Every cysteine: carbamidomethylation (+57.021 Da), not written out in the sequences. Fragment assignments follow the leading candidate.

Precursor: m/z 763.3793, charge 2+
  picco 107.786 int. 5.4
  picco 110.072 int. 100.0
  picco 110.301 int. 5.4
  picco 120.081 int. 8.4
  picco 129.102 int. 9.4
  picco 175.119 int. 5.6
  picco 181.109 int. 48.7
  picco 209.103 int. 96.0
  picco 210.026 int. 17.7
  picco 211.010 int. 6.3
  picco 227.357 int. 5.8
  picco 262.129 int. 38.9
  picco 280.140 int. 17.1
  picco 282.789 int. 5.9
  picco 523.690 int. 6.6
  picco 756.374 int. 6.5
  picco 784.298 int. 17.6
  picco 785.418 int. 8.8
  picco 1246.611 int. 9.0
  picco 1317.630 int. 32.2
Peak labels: {"y1": 175.119, "y8": 785.418, "y12": 1246.611, "y13": 1317.630, "b2": 209.103, "b3": 280.140, "b3-H2O": 262.129, "a2": 181.109, "imm H": 110.072, "imm F": 120.081}
Leading candidate: HAAFQADVSQGPAAR
Reliability: high
Alternative assignments: none close
Theoretical neutral mass: 1524.7433 Da
Bonds covered: 4 of 14
Precursor neutral mass: 1524.744 Da
Residues whose order the peaks leave open: H1-A2, F4-D7, V8-A14

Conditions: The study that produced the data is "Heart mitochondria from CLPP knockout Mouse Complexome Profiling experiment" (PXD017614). Sample species: Mus musculus. The digest was prepared with trypsin. Instrument = Q Exactive. Fragment m/z values are singly charged equivalents where a charge could be assigned, and as recorded otherwise.